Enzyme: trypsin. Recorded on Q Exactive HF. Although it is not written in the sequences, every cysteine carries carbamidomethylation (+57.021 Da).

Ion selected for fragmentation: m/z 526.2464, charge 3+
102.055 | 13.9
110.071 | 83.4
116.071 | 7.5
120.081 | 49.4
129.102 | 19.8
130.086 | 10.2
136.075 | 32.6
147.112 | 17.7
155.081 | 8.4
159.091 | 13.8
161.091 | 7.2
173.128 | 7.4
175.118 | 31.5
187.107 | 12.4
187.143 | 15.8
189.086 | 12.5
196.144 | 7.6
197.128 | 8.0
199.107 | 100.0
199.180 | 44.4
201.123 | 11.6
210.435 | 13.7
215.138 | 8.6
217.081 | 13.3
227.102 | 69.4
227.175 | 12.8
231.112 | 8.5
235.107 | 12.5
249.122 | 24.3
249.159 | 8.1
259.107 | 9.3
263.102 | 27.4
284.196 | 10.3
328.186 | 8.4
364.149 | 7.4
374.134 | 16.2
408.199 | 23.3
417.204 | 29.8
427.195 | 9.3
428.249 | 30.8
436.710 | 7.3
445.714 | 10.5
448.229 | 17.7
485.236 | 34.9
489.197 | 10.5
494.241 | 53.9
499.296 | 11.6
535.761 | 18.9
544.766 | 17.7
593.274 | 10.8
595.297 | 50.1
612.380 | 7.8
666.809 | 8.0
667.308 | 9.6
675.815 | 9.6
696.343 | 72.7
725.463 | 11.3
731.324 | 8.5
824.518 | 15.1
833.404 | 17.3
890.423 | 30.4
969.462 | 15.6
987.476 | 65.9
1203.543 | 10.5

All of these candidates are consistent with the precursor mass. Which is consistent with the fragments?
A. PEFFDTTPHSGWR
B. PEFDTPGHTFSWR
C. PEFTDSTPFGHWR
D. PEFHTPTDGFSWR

It's B: PEFDTPGHTFSWR.

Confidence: 99%
Marked peaks: y1 = 175.118, y3 = 448.229, y4 = 595.297, y5 = 696.343, y6 = 833.404, y6++ = 417.204, y7 = 890.423, y7++ = 445.714, y8 = 987.476, y8++ = 494.241, y9++ = 544.766, y10 = 1203.543, y11++ = 675.815, b2 = 227.102, b4 = 489.197, y6-H2O++ = 408.199, y7-H2O++ = 436.710, y8-H2O = 969.462, y8-H2O++ = 485.236, y9-H2O++ = 535.761, y10-H2O++ = 593.274, y11-H2O++ = 666.809, y12-H2O++ = 731.324, a2 = 199.107, PG internal = 155.081, DT-CO internal = 189.086, DT internal = 217.081, TF-H2O internal = 231.112, FS internal = 235.107, TF internal = 249.122, FD internal = 263.102, FDT internal = 364.149, Imm-E = 102.055, Imm-H = 110.071, Imm-F = 120.081, Imm-W = 159.091, y11-H2O++ 13C = 667.308